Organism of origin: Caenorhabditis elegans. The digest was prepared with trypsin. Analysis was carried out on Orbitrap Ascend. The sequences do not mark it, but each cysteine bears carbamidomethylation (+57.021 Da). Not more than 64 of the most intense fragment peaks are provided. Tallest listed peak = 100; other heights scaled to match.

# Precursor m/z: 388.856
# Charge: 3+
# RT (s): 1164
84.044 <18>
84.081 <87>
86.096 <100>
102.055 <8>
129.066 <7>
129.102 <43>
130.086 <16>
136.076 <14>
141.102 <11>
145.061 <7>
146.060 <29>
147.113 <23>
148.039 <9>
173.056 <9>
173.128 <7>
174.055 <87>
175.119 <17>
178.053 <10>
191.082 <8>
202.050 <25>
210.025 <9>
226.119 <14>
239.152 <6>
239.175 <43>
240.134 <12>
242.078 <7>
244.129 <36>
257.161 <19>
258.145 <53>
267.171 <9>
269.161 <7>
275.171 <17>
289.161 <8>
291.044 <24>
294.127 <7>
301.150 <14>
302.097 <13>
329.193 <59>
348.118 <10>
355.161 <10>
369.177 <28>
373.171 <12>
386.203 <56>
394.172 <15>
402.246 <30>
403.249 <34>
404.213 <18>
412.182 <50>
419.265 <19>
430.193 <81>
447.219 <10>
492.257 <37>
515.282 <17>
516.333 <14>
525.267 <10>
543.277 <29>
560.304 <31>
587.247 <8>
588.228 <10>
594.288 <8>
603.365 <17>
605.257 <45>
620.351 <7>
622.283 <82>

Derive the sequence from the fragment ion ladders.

The neutral mass calculated from the precursor m/z 388.856 and charge 3+ is 1163.546 Da.

We read the y series from the C-terminus, starting from water plus a proton (19.018):
y1 147.113: +128.095 = K
y2 275.171: +128.058 = Q
y3 404.213: +129.042 = E
y(n) 622.283: +218.070 = possibly A + M(+15.99), or M + S (order not shown)
MH+ - last y ion: 542.27 = a gap, left open

b-ion series, N-terminus onward, starting at 1.007 (a proton):
b2 244.129: +243.122 = possibly D + K, or R + S (order not shown)
b3 373.171: +129.042 = E
b4 430.193: +57.022 = G
b5 543.277: +113.084 = L/I

Putting the steps together: <243.122>EGL<218.070>EQK. This is not a full sequence. Leu and Ile weigh the same, so both are written L.

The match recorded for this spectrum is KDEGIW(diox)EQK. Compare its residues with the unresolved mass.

- KD: calculated 243.122, observed 243.122
- W(diox): calculated 218.069, observed 218.070
The peptide's calculated mass is 1163.546 Da.

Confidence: 0.90
Fragment annotation:
m/z 147.113: y1 +K
m/z 275.171: y2 +Q
m/z 404.213: y3 +E
m/z 622.283: y4 +W(diox)
m/z 244.129: b2 +KD
m/z 373.171: b3 +E
m/z 430.193: b4 +G
m/z 543.277: b5 +I
m/z 129.102: y1-18
m/z 130.086: y1-17
m/z 257.161: y2-18
m/z 258.145: y2-17
m/z 386.203: y3-18
m/z 605.257: y4-17
m/z 226.119: b2-18
m/z 355.161: b3-18
m/z 412.182: b4-18
m/z 525.267: b5-18
m/z 515.282: a5
m/z 302.097: internal DEG
m/z 348.118: internal W(diox)E
m/z 84.044: Imm-E-18
m/z 84.081: Imm-K-17
m/z 86.096: Imm-L/I
m/z 102.055: Imm-E